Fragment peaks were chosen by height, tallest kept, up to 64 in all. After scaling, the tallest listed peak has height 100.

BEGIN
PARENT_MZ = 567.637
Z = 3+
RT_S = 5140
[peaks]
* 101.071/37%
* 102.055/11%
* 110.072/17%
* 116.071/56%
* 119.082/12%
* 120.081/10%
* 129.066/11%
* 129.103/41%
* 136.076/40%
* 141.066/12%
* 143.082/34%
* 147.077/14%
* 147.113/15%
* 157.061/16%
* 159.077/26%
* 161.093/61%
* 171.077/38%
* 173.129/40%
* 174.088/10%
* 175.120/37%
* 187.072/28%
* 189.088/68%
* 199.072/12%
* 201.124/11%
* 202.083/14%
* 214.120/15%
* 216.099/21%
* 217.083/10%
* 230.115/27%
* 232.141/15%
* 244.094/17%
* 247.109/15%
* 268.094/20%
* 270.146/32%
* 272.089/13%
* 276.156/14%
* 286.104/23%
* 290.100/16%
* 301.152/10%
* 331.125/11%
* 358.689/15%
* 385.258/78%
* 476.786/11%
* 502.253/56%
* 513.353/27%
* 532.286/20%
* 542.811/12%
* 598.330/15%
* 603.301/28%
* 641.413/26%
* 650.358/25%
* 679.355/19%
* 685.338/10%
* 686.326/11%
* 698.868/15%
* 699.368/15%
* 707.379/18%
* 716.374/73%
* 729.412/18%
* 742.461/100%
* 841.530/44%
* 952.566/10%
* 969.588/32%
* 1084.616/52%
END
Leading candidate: STVNSQDQVTQKPLR, 99%
Elemental formula: C70H121N23O26
Monoisotopic mass: 1699.8853 Da
Precursor neutral mass: 1699.889 Da
Termini: one end was not made by the enzyme
Residues whose order the peaks leave open: S1-T2, S5-Q6, P13-L14
Peaks accounted for:
- 742.46: y6
- 385.26: y3
- 189.09: b2
- 161.09: a2
- 1084.62: y9
- 841.53: y7
- 173.13: int. TV-28
- 171.08: b2-18
- 101.07: immonium Q
- 175.12: y1
- 969.59: y8
- 270.15: b3-18
- 230.12: int. TQ
- 513.35: y4
- 641.41: y5
- 650.36: y11^2
- 216.10: int. SQ
- 707.38: y12^2
- 244.09: int. QD
- 598.33: y10-17^2
- 699.37: y12-17^2 isotope
- 214.12: int. VN
- 698.87: y12-17^2
- 202.08: int. NS
- 542.81: y9^2
- 201.12: int. TV
- 331.13: int. SQD
- 476.79: y8-17^2
- 301.15: int. VNS
- 952.57: y8-17
- 174.09: int. NS-28

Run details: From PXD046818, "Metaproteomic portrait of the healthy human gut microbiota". Fecal samples from existing datasets; LC-MS/MS data-dependent label-free acquisition on Orbitrap instruments, no subcellular or offline peptide fractionation; preparation per original studies. Sample details: organism: human gut metagenome; material: feces; clinical group: healthy. The digesting enzyme was trypsin. Run on orbitrap, fragmented with HCD.